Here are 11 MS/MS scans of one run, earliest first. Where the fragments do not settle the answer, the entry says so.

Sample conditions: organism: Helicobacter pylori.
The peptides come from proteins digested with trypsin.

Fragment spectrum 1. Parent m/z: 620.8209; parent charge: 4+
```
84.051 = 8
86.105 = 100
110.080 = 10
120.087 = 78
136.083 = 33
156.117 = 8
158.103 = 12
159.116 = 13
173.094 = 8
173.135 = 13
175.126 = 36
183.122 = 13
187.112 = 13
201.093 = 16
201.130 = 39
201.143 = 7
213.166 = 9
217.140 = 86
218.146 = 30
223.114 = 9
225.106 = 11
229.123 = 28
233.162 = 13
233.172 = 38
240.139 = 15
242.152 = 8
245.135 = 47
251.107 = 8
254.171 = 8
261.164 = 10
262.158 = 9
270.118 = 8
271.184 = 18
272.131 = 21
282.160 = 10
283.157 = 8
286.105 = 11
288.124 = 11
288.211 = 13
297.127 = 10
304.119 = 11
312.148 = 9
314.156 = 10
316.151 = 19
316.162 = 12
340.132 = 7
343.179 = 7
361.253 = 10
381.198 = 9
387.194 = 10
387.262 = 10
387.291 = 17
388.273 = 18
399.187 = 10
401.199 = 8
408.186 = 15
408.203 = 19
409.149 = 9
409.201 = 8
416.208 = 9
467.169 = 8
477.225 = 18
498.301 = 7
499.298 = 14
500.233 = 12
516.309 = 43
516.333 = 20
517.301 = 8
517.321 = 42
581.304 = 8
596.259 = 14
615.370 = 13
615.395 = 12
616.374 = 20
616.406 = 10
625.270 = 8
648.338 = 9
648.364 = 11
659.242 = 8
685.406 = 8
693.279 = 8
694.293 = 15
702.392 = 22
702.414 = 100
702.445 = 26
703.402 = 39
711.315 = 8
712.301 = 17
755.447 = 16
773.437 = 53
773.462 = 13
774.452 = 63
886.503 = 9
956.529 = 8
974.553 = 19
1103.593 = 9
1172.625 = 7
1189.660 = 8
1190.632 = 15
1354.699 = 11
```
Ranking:
1. EVAEAVAFLLSDHSSYITGETLK (0.60)
Identified fragments:
m/z 500.233: b5
m/z 316.162: y6-NH3 2+
m/z 648.364: y6
m/z 581.304: b6-H2O

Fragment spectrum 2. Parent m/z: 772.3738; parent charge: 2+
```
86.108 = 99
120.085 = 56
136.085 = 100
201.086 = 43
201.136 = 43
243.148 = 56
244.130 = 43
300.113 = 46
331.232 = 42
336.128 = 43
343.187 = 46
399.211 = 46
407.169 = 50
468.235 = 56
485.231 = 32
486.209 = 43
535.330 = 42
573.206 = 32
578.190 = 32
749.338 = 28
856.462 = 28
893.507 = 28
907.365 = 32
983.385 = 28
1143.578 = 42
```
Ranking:
1. AAEEYSMNLGFLAK (0.90)
Calculated monoisotopic mass: 1542.7388 Da; Precursor mass error: -3.7 ppm
Identified fragments:
m/z 244.130: a3
m/z 331.232: y3
m/z 535.330: y5
m/z 1143.578: y10
m/z 893.507: y8

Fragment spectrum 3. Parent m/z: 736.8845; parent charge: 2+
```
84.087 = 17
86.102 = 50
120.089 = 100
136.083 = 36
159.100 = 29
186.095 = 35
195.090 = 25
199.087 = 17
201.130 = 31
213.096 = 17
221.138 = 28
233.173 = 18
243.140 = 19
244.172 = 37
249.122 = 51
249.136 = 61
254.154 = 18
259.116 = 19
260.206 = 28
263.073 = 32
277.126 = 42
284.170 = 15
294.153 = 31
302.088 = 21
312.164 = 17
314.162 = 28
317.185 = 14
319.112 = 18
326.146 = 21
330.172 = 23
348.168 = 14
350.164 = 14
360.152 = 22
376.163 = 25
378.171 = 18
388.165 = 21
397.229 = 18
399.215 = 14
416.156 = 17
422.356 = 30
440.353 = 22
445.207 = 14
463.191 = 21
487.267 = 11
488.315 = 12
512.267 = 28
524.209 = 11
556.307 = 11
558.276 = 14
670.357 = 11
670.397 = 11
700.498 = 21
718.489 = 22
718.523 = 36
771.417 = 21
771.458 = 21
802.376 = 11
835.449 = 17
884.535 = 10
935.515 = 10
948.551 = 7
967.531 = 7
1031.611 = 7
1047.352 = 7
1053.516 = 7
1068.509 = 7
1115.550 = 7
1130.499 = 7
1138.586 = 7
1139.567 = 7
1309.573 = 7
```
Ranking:
1. FETFISIM[Oxidation]DILK (0.90)
Calculated monoisotopic mass: 1471.7633 Da; Precursor mass error: -6.0 ppm
Identified fragments:
m/z 249.122: a2
m/z 360.152: b3-H2O
m/z 771.458: y7-CH4SO
m/z 378.171: b3
m/z 835.449: y7
m/z 488.315: y4
m/z 948.551: y8
m/z 1031.611: y9-CH4SO

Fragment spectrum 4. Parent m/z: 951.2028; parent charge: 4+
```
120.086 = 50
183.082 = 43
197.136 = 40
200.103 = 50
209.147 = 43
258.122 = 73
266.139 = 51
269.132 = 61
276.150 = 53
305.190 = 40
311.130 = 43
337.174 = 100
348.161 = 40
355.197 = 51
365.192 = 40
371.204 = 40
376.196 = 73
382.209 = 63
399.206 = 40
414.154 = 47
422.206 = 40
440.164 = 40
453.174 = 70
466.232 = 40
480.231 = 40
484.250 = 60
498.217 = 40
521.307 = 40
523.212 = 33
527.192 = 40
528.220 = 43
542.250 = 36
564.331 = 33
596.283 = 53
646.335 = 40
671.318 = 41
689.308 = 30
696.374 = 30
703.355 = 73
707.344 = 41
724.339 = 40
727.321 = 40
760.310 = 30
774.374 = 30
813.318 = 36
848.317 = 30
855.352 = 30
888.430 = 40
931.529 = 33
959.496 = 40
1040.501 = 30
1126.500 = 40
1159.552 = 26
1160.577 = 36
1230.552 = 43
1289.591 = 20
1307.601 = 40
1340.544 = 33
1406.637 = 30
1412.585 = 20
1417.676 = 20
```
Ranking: unidentified

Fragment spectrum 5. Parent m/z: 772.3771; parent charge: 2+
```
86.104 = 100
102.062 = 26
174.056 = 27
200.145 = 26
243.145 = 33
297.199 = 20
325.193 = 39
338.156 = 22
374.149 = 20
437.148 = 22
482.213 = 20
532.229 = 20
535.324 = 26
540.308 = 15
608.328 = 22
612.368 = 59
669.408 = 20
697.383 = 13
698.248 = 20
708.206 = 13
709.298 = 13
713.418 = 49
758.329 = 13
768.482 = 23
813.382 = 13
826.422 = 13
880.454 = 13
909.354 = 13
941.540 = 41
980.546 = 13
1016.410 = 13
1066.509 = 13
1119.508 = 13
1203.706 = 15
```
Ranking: not identified

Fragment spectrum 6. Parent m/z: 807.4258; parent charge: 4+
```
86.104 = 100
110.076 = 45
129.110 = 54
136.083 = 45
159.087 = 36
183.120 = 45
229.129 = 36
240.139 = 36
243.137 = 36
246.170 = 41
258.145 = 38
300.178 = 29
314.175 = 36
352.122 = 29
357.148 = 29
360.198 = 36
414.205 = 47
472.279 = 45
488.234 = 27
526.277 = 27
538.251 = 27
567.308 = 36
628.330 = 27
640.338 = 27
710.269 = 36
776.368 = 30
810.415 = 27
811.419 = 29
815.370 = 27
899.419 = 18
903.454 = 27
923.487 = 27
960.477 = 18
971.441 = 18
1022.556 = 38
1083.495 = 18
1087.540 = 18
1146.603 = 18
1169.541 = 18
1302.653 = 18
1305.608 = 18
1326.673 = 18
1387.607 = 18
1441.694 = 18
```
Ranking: unidentified

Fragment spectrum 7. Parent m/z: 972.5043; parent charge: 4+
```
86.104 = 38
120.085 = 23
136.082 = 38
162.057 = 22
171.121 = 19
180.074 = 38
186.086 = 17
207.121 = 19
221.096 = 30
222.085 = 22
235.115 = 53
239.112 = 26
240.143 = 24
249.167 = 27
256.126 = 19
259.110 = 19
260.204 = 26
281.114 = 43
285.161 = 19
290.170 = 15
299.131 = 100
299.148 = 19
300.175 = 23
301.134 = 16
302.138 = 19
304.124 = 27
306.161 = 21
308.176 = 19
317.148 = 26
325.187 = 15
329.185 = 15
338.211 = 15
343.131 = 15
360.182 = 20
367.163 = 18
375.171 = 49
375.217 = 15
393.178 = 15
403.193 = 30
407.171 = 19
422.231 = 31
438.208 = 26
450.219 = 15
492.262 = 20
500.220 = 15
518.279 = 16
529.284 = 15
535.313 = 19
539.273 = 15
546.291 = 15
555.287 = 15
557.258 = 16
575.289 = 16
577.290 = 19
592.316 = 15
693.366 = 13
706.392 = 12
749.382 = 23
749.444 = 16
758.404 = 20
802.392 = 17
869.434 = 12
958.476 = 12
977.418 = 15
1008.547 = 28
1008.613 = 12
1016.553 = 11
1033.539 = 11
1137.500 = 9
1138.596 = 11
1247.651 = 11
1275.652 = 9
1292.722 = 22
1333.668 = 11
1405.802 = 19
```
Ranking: none found

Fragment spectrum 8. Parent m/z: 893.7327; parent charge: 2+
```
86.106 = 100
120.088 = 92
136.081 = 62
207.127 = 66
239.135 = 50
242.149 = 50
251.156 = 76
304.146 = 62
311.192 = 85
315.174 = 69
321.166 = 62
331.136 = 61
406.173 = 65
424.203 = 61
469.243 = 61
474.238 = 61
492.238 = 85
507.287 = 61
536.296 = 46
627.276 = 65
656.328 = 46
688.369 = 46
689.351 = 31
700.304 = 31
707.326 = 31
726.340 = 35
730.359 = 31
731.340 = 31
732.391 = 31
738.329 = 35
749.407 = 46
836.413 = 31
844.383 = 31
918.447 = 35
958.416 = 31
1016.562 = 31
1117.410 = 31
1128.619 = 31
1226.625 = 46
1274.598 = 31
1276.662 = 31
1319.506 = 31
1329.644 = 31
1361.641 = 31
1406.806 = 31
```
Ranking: not identified

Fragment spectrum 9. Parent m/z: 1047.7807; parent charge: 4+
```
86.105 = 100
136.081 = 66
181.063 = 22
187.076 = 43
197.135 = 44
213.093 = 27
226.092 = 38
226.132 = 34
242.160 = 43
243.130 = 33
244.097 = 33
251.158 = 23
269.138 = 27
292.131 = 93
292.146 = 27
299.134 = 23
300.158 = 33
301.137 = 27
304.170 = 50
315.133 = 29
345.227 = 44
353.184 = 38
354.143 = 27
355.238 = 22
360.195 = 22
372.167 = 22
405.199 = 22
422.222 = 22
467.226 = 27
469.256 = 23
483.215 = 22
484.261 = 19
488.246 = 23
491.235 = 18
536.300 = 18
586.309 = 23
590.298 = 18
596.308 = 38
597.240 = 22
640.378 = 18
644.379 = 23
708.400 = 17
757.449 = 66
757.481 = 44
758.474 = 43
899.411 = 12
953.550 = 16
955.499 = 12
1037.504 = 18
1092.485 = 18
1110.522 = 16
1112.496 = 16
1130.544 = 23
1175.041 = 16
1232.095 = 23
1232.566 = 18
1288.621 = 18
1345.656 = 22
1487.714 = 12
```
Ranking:
1. ADIAGAYQIINQQLLLNEFSHLTYANREEDLGLEGLR (0.60)
Identified fragments:
m/z 757.449: y7
m/z 345.227: y3
m/z 353.184: b4-H2O
m/z 300.158: b3
m/z 1232.095: y21 2+
m/z 644.379: y6
m/z 1288.621: y22 2+

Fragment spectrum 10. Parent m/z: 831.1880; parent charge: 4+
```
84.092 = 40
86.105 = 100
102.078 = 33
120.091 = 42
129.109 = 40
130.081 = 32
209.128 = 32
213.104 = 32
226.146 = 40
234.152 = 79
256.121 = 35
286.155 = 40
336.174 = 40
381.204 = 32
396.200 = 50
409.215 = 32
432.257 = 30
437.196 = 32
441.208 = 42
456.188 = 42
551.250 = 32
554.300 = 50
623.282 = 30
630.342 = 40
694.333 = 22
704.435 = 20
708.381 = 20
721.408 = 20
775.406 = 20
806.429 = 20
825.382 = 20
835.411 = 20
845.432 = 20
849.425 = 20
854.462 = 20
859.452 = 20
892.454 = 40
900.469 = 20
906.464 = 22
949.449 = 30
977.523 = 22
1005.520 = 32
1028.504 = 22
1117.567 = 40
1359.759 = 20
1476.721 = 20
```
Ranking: unidentified

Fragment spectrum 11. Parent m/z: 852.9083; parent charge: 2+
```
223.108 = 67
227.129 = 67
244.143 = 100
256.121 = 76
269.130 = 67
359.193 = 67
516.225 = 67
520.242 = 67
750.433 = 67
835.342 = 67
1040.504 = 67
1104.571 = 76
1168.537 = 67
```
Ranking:
1. QYEVSNYARGYQVK (0.60)
Identified fragments:
m/z 750.433: y6
m/z 1168.537: b10
m/z 520.242: b4